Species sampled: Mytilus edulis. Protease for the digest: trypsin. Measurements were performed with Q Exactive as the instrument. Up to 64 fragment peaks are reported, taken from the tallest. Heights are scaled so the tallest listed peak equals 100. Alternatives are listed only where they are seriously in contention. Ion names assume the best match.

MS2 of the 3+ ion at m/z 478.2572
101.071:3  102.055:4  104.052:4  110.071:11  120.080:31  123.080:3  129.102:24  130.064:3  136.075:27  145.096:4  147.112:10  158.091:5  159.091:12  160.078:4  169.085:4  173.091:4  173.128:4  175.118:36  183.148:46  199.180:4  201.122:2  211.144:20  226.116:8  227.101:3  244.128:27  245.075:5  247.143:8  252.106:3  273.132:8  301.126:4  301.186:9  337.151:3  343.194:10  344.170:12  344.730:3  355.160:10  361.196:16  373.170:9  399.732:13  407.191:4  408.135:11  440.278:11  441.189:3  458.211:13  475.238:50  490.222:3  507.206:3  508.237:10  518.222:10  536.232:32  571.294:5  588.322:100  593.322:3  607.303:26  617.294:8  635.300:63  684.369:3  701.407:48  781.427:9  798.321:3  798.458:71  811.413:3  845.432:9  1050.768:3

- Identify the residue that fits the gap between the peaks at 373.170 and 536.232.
  Here the gap is 163.062, a match for tyrosine (Y) with its residue mass of 163.063.

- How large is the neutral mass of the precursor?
  The m/z less the proton mass (1.00728), all multiplied by 3, is 1431.750 Da.

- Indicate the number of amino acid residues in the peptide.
  It contains 11 residues.

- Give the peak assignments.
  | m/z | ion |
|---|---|
| 175.118 | y1 +R |
| 361.196 | y2 +W |
| 475.238 | y3 +N |
| 588.322 | y4 +L |
| 701.407 | y5 +L |
| 798.458 | y6 +P |
| 399.732 | y6++ |
| 244.128 | b2 +KD |
| 373.170 | b3 +E |
| 536.232 | b4 +Y |
| 635.300 | b5 +V |
| 845.432 | b7 +PL |
| 158.091 | y1-NH3 |
| 344.170 | y2-NH3 |
| 458.211 | y3-NH3 |
| 571.294 | y4-NH3 |
| 781.427 | y6-NH3 |
| 226.116 | b2-H2O |
| 227.101 | b2-NH3 |
| 355.160 | b3-H2O |
| 518.222 | b4-H2O |
| 617.294 | b5-H2O |
| 508.237 | a4 |
| 607.303 | a5 |
| 183.148 | internal PL-CO |
| 211.144 | internal PL |
| 245.075 | internal DE |
| 273.132 | internal NW-CO |
| 301.126 | internal NW |
| 408.135 | internal DEY |
| 507.206 | internal DEYV |
| 102.055 | immonium E |
| 136.075 | immonium Y |
| 159.091 | immonium W |

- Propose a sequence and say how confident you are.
  KDEYVPLLNWR
Conf.: very high, 99%

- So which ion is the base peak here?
  m/z 588.322 represents y4, namely the last 4 residues (LNWR), charge 1+.